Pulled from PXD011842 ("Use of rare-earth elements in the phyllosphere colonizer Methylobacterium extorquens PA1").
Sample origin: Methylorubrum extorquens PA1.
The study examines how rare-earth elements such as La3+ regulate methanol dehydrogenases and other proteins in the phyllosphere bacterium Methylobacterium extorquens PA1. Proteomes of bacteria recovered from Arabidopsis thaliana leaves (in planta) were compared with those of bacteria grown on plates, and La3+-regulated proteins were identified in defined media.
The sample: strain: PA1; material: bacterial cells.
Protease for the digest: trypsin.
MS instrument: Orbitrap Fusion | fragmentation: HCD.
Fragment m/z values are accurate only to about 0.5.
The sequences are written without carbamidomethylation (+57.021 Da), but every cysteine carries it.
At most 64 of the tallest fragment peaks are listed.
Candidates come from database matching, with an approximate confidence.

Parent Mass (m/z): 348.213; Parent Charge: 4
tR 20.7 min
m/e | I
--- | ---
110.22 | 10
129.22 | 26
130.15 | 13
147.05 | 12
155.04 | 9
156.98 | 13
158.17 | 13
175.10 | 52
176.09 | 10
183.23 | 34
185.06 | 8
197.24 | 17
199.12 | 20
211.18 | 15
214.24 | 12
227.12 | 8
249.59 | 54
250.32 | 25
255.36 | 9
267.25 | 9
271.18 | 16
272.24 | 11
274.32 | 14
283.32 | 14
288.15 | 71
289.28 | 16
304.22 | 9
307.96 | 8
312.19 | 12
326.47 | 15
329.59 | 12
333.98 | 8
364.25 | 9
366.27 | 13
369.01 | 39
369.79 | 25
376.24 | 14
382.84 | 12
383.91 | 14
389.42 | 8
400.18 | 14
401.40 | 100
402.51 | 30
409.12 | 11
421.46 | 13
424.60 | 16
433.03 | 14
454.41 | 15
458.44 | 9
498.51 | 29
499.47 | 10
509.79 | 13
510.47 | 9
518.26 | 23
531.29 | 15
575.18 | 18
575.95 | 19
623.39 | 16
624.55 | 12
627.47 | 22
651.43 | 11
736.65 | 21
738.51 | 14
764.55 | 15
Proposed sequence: KLIERDHPLIR
Certainty: 99%
Calculated mass: 1388.8252 Da
Bonds covered: 6 of 10
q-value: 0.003
Fragment annotation: 401.40 [y_3], 288.15 [y_2], 249.59 [y_4^2+], 175.10 [y_1], 402.51 [y_3 isotope], 498.51 [y_4], 518.26 [y_8^2+], 575.18 [y_9^2+], 214.24 [a_2 or b_5^3+], 499.47 [y_4 isotope], 110.22 [Imm-H]